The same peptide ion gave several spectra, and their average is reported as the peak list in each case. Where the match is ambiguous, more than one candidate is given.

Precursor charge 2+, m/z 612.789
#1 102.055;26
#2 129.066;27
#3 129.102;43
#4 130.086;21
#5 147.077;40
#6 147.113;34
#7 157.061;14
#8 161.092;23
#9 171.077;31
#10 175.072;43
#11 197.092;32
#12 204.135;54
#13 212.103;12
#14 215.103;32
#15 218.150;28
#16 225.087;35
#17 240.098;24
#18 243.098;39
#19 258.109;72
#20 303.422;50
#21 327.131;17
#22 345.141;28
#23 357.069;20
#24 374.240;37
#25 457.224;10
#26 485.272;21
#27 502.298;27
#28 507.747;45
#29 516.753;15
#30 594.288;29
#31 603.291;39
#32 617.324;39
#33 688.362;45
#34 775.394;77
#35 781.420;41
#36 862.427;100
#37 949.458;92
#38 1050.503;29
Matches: {"SSTSSSADQGLGK": "confident"}
Modified residues: none; Calculated monoisotopic mass: 1223.5630 Da
Interpreted peaks: 129.10 [y1-H2O], 130.09 [y1-NH3], 147.08 [a2], 147.11 [y1], 157.06 [b2-H2O], 175.07 [b2], 204.14 [y2], 258.11 [b3-H2O], 345.14 [b4-H2O], 374.24 [y4], 485.27 [y5-NH3], 502.30 [y5], 516.75 [y11-H2O^2+], 617.32 [y6], 688.36 [y7], 775.39 [y8], 862.43 [y9], 949.46 [y10], 1050.50 [y11]

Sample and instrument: The biological material was derived from Escherichia coli. The experiment used HCD for fragmentation.